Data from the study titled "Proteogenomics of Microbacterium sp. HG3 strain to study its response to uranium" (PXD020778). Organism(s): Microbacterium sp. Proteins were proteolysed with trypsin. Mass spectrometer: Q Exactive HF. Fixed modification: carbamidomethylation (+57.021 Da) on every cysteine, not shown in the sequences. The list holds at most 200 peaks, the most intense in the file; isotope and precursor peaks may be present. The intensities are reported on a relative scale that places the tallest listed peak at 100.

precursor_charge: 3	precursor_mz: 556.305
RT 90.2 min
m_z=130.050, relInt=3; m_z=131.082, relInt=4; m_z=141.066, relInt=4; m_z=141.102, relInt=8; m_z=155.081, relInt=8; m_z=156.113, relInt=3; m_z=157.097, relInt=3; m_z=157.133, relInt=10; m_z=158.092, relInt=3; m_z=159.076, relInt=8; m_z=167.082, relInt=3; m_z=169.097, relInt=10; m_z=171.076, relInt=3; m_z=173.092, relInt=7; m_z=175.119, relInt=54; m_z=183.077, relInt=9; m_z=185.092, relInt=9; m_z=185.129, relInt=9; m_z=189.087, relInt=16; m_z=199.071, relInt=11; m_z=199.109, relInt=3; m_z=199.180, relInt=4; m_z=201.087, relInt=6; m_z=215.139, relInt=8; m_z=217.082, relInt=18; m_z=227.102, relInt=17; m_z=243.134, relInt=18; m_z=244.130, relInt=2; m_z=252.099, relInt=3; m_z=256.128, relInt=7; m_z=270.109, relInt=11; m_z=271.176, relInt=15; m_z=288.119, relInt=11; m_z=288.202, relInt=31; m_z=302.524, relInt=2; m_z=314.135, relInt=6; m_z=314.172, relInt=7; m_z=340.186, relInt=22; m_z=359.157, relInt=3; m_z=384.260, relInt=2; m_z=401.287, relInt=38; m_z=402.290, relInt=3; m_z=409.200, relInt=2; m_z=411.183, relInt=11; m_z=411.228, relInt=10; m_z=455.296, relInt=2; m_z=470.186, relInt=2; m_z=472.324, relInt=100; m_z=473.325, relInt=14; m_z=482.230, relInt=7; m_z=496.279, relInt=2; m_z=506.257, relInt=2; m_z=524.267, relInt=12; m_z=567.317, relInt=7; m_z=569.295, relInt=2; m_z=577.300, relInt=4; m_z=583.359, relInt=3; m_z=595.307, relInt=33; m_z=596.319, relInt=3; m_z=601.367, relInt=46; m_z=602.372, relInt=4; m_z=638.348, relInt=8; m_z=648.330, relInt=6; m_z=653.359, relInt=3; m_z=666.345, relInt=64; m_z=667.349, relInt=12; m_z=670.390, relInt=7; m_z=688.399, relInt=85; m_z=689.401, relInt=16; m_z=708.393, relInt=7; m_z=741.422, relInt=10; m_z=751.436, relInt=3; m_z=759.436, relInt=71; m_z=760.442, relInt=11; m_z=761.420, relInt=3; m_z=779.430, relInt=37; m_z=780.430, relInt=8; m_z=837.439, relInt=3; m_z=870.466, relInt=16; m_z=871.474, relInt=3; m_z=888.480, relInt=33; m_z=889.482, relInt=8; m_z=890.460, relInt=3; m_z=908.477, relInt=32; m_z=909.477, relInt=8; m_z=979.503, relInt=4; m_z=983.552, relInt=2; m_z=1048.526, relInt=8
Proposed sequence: APSPELALEASEAIIR, 50%; alternatively APSPELAIEASEAIIR, 50%
Leucine and isoleucine cannot be told apart here.
Peak identities under the best match:
mz,ion
175.119,y1
288.202,y2
401.287,y3
472.324,y4
601.367,y5
688.399,y6
759.436,y7
888.480,y8
169.097,b2
256.128,b3
595.307,b6
666.345,b7
779.430,b8
908.477,b9
979.503,b10
158.092,y1-NH3
271.176,y2-NH3
384.260,y3-NH3
455.296,y4-NH3
583.359,y5-H2O
670.390,y6-H2O
741.422,y7-H2O
870.466,y8-H2O
983.552,y9-H2O
577.300,b6-H2O
648.330,b7-H2O
761.420,b8-H2O
890.460,b9-H2O
1048.526,b11-H2O
141.102,a2
567.317,a6
638.348,a7
751.436,a8
131.082,int(AS-CO)
141.066,int(AS-H2O)
157.097,int(PS-CO)
157.133,int(LA-CO)
159.076,int(AS)
167.082,int(PS-H2O)
173.092,int(EA-CO)
183.077,int(EA-H2O)
185.092,int(PS)
185.129,int(LA)
189.087,int(SE-CO)
199.071,int(SE-H2O)
199.109,int(PE-CO)
201.087,int(EA)
215.139,int(EL-CO)
217.082,int(SE)
227.102,int(PE)
243.134,int(EL)
270.109,int(EAS-H2O)
288.119,int(EAS)
314.135,int(SPE)
314.172,int(ELA)
340.186,int(PEL)
359.157,int(ASEA)
402.290,y3 M+1
473.325,y4 M+1
602.372,y5 M+1
667.349,b7 M+1
689.401,y6 M+1
760.442,y7 M+1
780.430,b8 M+1
871.474,y8-H2O M+1
889.482,y8 M+1
909.477,b9 M+1